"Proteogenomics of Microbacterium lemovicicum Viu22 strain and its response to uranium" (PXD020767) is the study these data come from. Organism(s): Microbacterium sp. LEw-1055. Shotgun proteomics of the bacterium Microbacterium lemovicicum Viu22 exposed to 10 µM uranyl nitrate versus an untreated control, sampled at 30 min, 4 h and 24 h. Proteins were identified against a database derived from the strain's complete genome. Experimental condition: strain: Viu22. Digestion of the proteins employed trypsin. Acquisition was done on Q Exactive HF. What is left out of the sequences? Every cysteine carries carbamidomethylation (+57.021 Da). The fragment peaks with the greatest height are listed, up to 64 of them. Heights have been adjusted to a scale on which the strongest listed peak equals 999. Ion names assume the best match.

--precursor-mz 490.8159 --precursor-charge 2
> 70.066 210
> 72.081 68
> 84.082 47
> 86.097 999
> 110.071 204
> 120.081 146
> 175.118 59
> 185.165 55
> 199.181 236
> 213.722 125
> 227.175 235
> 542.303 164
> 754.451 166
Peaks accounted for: 175.118 -> y1 +R | 542.303 -> y5 | 754.451 -> y7 +VL | 227.175 -> b2 +IL | 199.181 -> a2 | 70.066 -> immonium P | 72.081 -> immonium V | 86.097 -> immonium L/I
ID: ILVLPNGVR, probability 90%
Explained intensity: 79%
Stretches of unproven order: V3-L4, P5-V8